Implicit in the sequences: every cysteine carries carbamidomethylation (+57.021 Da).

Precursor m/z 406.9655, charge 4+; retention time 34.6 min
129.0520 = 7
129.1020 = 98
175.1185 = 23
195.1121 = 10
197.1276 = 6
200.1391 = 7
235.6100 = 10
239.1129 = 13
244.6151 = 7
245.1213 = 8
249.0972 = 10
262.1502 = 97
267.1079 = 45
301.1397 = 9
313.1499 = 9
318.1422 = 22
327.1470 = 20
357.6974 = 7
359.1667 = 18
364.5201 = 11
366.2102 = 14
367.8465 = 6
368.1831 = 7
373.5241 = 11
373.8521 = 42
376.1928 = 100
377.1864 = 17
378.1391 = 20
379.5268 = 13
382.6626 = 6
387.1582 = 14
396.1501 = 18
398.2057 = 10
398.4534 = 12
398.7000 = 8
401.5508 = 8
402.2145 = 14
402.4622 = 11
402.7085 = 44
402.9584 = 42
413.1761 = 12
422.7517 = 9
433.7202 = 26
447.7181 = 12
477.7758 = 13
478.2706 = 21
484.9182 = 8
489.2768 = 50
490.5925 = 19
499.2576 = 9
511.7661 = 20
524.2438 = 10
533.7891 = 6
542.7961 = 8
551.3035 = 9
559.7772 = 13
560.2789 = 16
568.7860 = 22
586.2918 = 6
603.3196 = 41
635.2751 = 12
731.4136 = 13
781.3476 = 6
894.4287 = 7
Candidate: HQ[Deamidated]EKEQIKNLNSR (confidence 0.98)
Mods: deamidation on Q2
Formula: C67H113N23O24
Precursor error: +0.0 ppm
Bonds covered: 11 of 12
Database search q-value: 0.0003
Observed mass: 1623.833 Da
Stretches of unproven order: H1-Q2
Peak annotations:
y(1) 175.1185
y(2) 262.1502
y(3) 376.1928
y(4) 489.2768
y(5) 603.3196
y(6) 731.4136
y(6)^2 366.2102
y(7)^2 422.7517
y(9)^2 551.3035
b(2) 267.1079
b(3) 396.1501
b(4) 524.2438
b(5)^2 327.1470
b(6) 781.3476
b(7) 894.4287
b(7)^2 447.7181
b(8)^2 511.7661
b(9)^2 568.7860
b(9)^3 379.5268
y(2)-17 245.1213
y(3)-17 359.1667
y(5)-17 586.2918
y(6)-17^2 357.6974
y(8)-18^2 477.7758
y(8)-17^2 478.2706
b(2)-18 249.0972
b(3)-18 378.1391
b(5)-18 635.2751
b(5)-18^2 318.1422
b(6)-17^2 382.6626
b(9)-18^2 559.7772
b(9)-17^2 560.2789
a(2) 239.1129
precursor-18^4 402.4622
precursor-17^4 402.7085
precursor-17^4 M+1 402.9584

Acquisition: The study covers Homo sapiens and Mus musculus. Enzyme used for proteolysis: trypsin. Data acquired on Q Exactive.